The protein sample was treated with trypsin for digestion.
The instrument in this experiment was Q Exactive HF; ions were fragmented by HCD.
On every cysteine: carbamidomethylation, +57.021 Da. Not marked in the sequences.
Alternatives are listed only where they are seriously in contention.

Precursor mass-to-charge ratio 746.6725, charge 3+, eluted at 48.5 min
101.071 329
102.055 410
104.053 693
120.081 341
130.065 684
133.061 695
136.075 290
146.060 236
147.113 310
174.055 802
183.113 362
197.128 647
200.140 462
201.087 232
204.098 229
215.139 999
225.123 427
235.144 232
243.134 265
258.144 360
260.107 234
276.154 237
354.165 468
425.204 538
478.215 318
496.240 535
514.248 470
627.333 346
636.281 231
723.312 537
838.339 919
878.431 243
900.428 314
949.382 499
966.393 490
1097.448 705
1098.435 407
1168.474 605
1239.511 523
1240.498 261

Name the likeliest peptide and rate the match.
#1 EIEAAIADSVAAMQDSGTSDEK 0.99

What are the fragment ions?
y1	147.11
y2	276.15
y4	478.22
y6	636.28
y7	723.31
y8	838.34
y9	966.39
y11	1168.47
y12	1239.51
b2	243.13
b5	514.25
b6	627.33
b9	900.43
y2-H2O	258.14
b2-H2O	225.12
b3-H2O	354.17
b4-H2O	425.20
b5-H2O	496.24
a1	102.06
a2	215.14
int(EA)	201.09
int(MQ)	260.11
imm(Q)	101.07
imm(M)	104.05

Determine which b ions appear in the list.
b2, b5, b6 and b9.

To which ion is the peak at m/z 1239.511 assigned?
m/z 1239.511 = y12; the last 12 residues (AAMQDSGTSDEK), charge 1+.